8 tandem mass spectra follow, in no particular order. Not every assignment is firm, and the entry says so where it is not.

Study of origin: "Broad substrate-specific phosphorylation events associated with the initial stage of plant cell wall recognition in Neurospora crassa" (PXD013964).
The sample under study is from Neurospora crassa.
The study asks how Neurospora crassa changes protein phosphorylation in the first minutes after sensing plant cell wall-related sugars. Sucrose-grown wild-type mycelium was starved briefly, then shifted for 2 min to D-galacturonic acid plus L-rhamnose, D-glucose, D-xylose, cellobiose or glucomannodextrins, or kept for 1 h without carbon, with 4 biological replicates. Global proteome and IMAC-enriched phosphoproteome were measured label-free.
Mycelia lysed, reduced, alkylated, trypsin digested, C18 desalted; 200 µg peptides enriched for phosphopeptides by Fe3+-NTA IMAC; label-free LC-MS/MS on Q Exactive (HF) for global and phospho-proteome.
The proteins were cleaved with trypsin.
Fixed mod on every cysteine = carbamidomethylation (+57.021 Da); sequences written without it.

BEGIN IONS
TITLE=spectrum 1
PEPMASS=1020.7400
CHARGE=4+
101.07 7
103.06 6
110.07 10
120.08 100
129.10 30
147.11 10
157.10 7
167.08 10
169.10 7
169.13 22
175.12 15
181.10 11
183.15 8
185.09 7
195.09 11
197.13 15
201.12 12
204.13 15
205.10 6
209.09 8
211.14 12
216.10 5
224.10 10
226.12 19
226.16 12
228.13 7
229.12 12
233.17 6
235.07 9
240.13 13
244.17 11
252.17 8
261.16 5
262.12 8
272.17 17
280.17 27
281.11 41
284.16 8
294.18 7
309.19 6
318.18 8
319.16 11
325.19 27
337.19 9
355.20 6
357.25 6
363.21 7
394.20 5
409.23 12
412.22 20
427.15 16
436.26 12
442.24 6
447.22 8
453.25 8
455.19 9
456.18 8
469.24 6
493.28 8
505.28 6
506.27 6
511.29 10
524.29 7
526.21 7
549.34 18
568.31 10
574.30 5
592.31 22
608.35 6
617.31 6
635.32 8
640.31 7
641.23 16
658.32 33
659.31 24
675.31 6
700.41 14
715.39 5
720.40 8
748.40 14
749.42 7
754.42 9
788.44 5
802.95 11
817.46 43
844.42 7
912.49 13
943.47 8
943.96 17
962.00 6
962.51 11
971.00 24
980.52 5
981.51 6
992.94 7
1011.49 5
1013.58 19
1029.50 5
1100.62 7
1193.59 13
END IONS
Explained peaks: y1 +K at 147.11, y2 +F at 294.18, y4 +QA at 493.28, y6 +QV at 720.40, y7 +P at 817.46, y7(2+) at 409.23, y9 +PV at 1013.58, y10 +S at 1100.62, y15(2+) at 754.42, y16(2+) +P at 802.95, b2 +SM[Oxidation] at 235.07, y1-18 at 129.10, Q immonium at 101.07, F immonium at 120.08
Interpretation: SM[Oxidation]S[Phospho]GQSFDDVFGPSLNVPVQSPTPPPAAASPVPQVQAFK isolated at M+2
Assignment confidence: very low
Alternatives: SM[Oxidation]SGQS[Phospho]FDDVFGPSLNVPVQSPTPPPAAASPVPQVQAFK isolated at M+2 (very low); SM[Oxidation]SGQSFDDVFGPSLNVPVQS[Phospho]PTPPPAAASPVPQVQAFK isolated at M+2 (very low); S[Phospho]M[Oxidation]SGQSFDDVFGPSLNVPVQSPTPPPAAASPVPQVQAFK isolated at M+2 (very low)
Localization is not certain.
Neutral mass: 4078.931 Da (M+2 peak)

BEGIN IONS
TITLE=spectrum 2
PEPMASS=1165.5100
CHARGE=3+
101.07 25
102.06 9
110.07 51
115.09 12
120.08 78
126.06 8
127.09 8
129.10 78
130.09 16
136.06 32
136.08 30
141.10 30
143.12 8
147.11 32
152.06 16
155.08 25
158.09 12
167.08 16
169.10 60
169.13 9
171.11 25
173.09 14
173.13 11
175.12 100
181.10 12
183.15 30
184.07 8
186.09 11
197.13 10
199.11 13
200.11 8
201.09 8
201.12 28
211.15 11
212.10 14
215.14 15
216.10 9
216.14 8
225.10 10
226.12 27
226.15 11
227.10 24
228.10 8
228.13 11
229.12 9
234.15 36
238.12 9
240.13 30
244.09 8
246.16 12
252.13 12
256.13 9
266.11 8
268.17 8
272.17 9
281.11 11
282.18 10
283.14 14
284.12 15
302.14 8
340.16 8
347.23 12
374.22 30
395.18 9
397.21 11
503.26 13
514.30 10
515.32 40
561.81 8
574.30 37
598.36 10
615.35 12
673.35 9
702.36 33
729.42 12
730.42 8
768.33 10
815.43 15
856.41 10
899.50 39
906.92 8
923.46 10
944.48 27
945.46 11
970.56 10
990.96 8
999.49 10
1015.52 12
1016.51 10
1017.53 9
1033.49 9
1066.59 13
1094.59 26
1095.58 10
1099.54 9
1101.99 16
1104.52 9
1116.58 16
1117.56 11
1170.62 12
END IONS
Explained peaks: y1 +R at 175.12, y5 at 598.36, y8 +PGF at 899.50, y9 +A at 970.56, y11 +EA at 1170.62, y1-17 at 158.09, b3-98 at 228.10, Q immonium at 101.07, E immonium at 102.06, H immonium at 110.07, F immonium at 120.08
Interpretation: TGS[Phospho]MSMPGSAHPENQMM[Oxidation]PGQGIEAAPGFPKPTR isolated at M+2
Assignment confidence: very low
Alternatives: TGS[Phospho]MSM[Oxidation]PGSAHPENQMMPGQGIEAAPGFPKPTR isolated at M+2 (very low); TGS[Phospho]MSMPGSAHPENQM[Oxidation]MPGQGIEAAPGFPKPTR isolated at M+2 (very low); TGSM[Oxidation]S[Phospho]MPGSAHPENQMMPGQGIEAAPGFPKPTR isolated at M+2 (very low)
Localization is not certain.
Neutral mass: 3493.508 Da (M+2 peak)

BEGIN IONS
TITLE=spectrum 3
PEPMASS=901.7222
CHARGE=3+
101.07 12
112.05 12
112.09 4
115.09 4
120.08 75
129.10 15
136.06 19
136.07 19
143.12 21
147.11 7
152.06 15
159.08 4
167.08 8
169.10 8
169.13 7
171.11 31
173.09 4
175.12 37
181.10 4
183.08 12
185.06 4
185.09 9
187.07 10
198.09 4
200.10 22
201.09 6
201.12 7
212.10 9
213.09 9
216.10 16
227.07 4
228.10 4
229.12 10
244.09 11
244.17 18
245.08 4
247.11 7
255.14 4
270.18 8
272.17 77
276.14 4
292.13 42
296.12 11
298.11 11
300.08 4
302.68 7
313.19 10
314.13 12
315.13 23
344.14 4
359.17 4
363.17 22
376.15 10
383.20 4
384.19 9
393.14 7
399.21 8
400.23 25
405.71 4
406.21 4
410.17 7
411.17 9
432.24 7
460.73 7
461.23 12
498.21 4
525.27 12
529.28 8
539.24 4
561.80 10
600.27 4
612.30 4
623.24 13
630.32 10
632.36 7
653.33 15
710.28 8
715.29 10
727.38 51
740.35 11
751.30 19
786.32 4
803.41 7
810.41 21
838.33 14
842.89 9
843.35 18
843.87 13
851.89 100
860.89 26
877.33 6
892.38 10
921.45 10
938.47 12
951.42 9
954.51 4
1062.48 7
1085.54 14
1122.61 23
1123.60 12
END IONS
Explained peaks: y1 +R at 175.12, y2 +P at 272.17, y3 +Q at 400.23, y4 +E at 529.28, y5 +T at 630.32, y6 +P at 727.38, b2 +AQ at 200.10, b3 +D at 315.13, y2-17 at 255.14, y3-17 at 383.20, y7-98 at 810.41, y7-98(2+) at 405.71, y8-98 at 938.47, y9-98 at 1085.54, b2-17 at 183.08, b3-17 at 298.11, int PDT-18 at 296.12, int PDT at 314.13, Q immonium at 101.07, R-17 immonium at 112.09, F immonium at 120.08, y7-98(2+) 13C at 406.21
Interpretation: AQDPDTTM[Oxidation]EGESQLFQT[Phospho]PTEQPR isolated at M+1
Assignment confidence: fairly high
PTMs: oxidation on M8 and phosphorylation on T17
Source protein: U3 snoRNA associated (NCU07551, Q7S2Z8)
Neutral mass: 2702.145 Da (M+1 peak)

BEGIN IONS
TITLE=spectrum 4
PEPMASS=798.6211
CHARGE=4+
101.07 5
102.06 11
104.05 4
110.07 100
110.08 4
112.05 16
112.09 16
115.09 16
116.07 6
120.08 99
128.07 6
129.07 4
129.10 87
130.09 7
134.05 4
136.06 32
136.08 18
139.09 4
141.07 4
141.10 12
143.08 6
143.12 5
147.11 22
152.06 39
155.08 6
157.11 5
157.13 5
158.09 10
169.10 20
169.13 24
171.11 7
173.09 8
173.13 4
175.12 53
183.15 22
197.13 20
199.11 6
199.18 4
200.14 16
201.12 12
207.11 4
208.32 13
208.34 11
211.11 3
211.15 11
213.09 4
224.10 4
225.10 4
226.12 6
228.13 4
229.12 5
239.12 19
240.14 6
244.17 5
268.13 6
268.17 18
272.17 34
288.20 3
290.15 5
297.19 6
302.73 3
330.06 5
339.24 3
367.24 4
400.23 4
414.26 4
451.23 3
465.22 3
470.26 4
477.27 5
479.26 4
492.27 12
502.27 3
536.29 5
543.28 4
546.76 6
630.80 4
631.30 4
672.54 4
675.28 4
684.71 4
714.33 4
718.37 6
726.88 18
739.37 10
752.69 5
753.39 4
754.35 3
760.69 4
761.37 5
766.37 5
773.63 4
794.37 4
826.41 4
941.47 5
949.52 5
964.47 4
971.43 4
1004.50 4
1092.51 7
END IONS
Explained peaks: -
Interpretation: none found
Neutral mass: 3190.455 Da

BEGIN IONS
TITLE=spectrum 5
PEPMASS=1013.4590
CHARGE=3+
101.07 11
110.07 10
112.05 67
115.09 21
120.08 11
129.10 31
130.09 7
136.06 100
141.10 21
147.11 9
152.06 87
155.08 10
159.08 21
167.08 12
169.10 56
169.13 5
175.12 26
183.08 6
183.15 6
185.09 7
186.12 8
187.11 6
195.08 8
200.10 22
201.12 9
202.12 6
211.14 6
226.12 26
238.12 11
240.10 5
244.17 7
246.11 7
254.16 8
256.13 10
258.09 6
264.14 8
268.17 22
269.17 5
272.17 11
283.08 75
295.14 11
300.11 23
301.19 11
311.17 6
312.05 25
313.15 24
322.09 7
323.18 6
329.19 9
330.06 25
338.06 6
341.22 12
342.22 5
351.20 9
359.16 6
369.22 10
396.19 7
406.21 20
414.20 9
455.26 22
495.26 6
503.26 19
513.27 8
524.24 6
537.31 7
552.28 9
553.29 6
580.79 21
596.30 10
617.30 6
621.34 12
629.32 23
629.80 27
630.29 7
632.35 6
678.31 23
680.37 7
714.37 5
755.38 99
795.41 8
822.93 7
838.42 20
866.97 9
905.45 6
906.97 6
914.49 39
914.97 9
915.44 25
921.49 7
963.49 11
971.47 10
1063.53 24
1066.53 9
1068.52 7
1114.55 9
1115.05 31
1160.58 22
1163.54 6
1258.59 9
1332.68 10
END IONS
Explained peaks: y1 +R at 175.12, y2 +P at 272.17, y3 +G at 329.19, y8 at 755.38, y13(2+) at 678.31, b2 +TG at 159.08, b3 +S at 246.11, b5 +PA at 414.20, b6 +V at 513.27, y2-18 at 254.16, y5-17(2+) at 264.14, y9-98 at 838.42, y11-98 at 1063.53, y12-98 at 1160.58, y12-98(2+) at 580.79, y13-98(2+) at 629.32, y24-98(2+) at 1163.54, b5-18 at 396.19, b6-18 at 495.26, b7-18 at 596.30, int SPA-18 at 238.12, int SPA at 256.13, int PAV at 268.17, int GSPA at 313.15, Q immonium at 101.07, H immonium at 110.07
Interpretation: TGSPAVTPGPGHNLSAAS[Phospho]PPPQT[Phospho]PGGSQGPR isolated at M+1
Assignment confidence: low
Alternatives: TGSPAVTPGPGHNLS[Phospho]AASPPPQT[Phospho]PGGSQGPR isolated at M+1 (very low); TGSPAVT[Phospho]PGPGHNLSAASPPPQT[Phospho]PGGSQGPR isolated at M+1 (very low)
Localization is not certain.
Source protein: Transcription initiation factor TFIID subunit 7 (NCU03095, Q7SCZ2)
Neutral mass: 3037.355 Da (M+1 peak)

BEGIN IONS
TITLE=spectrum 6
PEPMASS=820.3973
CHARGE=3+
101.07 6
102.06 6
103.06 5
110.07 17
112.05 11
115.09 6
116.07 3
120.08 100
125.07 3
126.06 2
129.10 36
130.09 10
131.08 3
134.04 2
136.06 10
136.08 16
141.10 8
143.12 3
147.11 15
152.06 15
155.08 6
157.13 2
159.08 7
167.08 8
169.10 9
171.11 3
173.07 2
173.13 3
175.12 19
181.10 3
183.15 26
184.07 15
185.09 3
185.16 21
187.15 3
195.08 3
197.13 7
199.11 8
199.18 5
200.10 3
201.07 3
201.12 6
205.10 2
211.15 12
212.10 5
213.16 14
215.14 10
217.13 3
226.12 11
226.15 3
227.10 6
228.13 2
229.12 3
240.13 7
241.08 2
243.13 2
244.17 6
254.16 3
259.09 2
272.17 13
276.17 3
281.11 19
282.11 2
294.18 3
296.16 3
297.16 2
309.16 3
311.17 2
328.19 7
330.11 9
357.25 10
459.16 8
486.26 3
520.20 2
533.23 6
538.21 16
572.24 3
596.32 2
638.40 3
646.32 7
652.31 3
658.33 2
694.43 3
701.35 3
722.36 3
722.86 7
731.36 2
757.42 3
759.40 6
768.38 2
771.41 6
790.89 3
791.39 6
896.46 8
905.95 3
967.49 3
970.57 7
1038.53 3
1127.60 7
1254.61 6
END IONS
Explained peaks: y1 +D at 134.04, y4 +NER at 533.23, y5 +I at 646.32, y6 +L at 759.40, y7 +H at 896.46, y8 +A at 967.49, y9 +A at 1038.53, y11 +SE at 1254.61, b2 +IV at 213.16, y15-98(2+) at 790.89, a2 at 185.16, E immonium at 102.06, H immonium at 110.07
Interpretation: IVEPLTGAGS[Phospho]TVSEAAHLINERD
Assignment confidence: low
Alternatives: IVEPLTGAGST[Phospho]VSEAAHLINERD (low)
Localization is not certain.
Neutral mass: 2458.170 Da

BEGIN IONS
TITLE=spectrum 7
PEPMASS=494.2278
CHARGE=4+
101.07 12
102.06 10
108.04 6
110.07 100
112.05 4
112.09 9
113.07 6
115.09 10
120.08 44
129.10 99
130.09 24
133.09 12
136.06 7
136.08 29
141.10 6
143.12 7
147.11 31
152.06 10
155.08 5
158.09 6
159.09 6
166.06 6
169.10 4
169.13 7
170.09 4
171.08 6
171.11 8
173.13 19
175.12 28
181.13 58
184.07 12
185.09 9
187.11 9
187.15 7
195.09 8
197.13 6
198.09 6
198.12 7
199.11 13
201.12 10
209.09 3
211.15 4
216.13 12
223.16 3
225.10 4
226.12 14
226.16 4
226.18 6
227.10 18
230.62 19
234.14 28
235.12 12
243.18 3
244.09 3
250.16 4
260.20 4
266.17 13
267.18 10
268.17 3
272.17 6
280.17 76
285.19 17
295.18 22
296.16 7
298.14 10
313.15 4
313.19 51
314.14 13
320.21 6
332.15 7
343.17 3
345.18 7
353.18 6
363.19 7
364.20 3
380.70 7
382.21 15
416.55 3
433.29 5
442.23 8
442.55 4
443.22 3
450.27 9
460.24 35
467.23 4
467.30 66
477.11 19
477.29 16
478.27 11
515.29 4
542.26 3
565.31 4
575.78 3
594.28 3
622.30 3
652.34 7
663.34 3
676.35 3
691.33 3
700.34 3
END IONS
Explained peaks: y1 +K at 147.11, y2 +S at 234.14, y3 +E at 363.19, y4 +P at 460.24, y4(2+) at 230.62, y10(2+) at 575.78, y11(3+) +P at 416.55, y1-18 at 129.10, y1-17 at 130.09, y2-18 at 216.13, y3-18 at 345.18, y4-18 at 442.23, y4-17 at 443.22, b2-18 at 198.09, b5-17 at 542.26, a1 at 101.07, int PES at 314.14, int PRQDGH at 691.33, E immonium at 102.06, H immonium at 110.07, R-17 immonium at 112.09
Interpretation: QSNKTS[Phospho]PPRQDGHPESK isolated at M+1
Assignment confidence: medium
Alternatives: QSNKT[Phospho]SPPRQDGHPESK isolated at M+1 (very low); QS[Phospho]NKTSPPRQDGHPESK isolated at M+1 (very low)
Localization is not certain.
Source protein: Ascospore lethal-1 (asl-1, V5ILN7)
Neutral mass: 1972.882 Da (M+1 peak)

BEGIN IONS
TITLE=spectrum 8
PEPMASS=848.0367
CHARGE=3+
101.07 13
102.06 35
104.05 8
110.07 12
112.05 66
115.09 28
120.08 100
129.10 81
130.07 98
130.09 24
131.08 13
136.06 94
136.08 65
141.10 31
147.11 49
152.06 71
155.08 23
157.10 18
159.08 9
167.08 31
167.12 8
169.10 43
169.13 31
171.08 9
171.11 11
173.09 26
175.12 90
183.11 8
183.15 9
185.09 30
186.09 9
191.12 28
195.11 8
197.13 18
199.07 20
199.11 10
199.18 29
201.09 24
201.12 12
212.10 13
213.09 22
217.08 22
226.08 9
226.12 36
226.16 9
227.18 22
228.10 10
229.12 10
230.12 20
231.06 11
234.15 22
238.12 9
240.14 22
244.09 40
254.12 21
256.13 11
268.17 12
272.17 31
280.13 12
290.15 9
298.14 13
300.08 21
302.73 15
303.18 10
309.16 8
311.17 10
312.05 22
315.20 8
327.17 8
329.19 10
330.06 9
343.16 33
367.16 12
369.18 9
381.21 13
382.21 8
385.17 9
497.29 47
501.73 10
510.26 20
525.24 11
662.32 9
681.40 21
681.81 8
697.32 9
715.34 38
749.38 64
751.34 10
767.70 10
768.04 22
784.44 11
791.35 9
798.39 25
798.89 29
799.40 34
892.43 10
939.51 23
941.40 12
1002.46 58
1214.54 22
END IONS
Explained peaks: y1 +K at 147.11, y2 +S at 234.15, y3 +F at 381.21, y4 +E at 510.26, y18(2+) at 941.40, b2 +ES at 217.08, y1-18 at 129.10, y1-17 at 130.09, y18-98(2+) at 892.43, b2-18 at 199.07, b3-18 at 298.14, b4-18 at 385.17, a1 at 102.06, F immonium at 120.08
Interpretation: ESVSASVPPSAGPDSADS[Phospho]PNVEFSK isolated at M+1
Assignment confidence: medium
Alternatives: ESVSASVPPSAGPDS[Phospho]ADSPNVEFSK isolated at M+1 (very low)
Localization is not certain.
Neutral mass: 2541.088 Da (M+1 peak)